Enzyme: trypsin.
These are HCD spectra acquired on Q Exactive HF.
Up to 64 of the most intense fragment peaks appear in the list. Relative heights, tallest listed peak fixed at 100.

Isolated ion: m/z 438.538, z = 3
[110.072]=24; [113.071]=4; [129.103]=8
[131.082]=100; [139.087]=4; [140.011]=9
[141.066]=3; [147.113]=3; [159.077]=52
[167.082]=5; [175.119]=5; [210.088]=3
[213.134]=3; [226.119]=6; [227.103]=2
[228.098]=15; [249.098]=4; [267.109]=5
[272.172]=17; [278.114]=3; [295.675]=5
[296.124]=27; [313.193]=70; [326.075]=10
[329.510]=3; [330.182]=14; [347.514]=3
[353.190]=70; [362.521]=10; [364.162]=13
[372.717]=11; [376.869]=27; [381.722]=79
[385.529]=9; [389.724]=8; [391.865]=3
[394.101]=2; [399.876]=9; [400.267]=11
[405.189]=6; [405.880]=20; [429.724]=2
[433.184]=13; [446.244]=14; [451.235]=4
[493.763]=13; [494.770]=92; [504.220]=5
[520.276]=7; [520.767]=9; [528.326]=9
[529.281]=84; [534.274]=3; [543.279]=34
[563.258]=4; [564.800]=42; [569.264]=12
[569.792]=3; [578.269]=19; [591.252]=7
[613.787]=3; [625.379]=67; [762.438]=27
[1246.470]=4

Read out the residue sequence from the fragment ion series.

The precursor, m/z 438.538 with charge state 3+, has neutral mass 1312.592 Da.

y ladder (C-terminus first), start = water + proton (19.018):
y1 175.119: +156.101 = R
y2 272.172: +97.053 = P
y3 400.267: +128.095 = K
y4 528.326: +128.059 = Q
y5 625.379: +97.053 = P
y6 762.438: +137.059 = H
Interval from the last y ion to the full peptide (MH+): 551.16 = an unassigned stretch

For the b series, read from the N-terminus and start from a proton (1.007):
b2 159.077: +158.070 = possibly A + S, or G + T
b3 326.075: +166.998 = S(+79.97)

Between the cleavages of b 326.075 and y 762.438, by the precursor mass: 226.09 = possibly E + P

What the steps support is <158.070>S(ph)<226.09>HPQKPR; they leave the rest open.

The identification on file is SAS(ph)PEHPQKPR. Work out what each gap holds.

SA weighs 158.069, for the gap of 158.070.
PE weighs 226.095, for the gap of 226.09.
Whole peptide: calculated 1312.593 Da, measured 1312.592.

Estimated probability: 99%
Fragment matches:
175.12,y1
272.17,y2
400.27,y3
528.33,y4
625.38,y5
313.19,y5++
762.44,y6
381.72,y6++
446.24,y7++
494.77,y8++
330.18,y8+++
578.27,y9++
613.79,y10++
159.08,b2
326.08,b3
529.28,y9-H3PO4++
569.26,y9-H2O++
564.80,y10-H3PO4++
141.07,b2-H2O
228.10,b3-H3PO4
591.25,b6-H3PO4
131.08,a2
405.88,parent-H3PO4+++
226.12,int. PQ
227.10,int. PE
249.10,int. EH-H2O
267.11,int. EH
364.16,int. PEH
394.10,int. S(ph)PE
110.07,imm(H)